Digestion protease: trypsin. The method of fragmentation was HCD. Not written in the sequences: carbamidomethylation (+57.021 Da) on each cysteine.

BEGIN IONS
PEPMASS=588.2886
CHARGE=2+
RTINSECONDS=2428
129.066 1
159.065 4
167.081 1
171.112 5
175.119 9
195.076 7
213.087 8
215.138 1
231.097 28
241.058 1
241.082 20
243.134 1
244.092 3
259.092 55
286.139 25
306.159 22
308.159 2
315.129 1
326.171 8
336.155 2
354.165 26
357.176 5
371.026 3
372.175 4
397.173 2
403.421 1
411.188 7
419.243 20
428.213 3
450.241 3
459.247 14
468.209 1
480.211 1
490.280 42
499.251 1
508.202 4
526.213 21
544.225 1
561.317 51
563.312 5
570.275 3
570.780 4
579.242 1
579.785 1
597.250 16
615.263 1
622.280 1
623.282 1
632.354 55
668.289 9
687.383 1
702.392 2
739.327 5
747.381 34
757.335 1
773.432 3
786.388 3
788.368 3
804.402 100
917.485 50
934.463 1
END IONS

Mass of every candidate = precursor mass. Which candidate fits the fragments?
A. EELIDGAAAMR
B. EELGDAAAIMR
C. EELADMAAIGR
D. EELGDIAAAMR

Pick B, EELGDAAAIMR.

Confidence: confident
Peaks accounted for: LG internal (171.11), y1 (175.12), EL-CO internal (215.14), a2 (231.10), b2-H2O (241.08), EL internal (243.13), GDA internal (244.09), b2 (259.09), LGD internal (286.14), y2 (306.16), GDAA internal (315.13), b3-H2O (354.17), LGDA internal (357.18), b3 (372.18), b4-H2O (411.19), y3 (419.24), y9-H2O^2+ (450.24), y9^2+ (459.25), y4 (490.28), b5-H2O (526.21), b5 (544.23), y5 (561.32), b6-H2O (597.25), b6 (615.26), y6 (632.35), b7-H2O (668.29), b8-H2O (739.33), y7 (747.38), b8 (757.34), y8-H2O (786.39), y8 (804.40), y9 (917.49)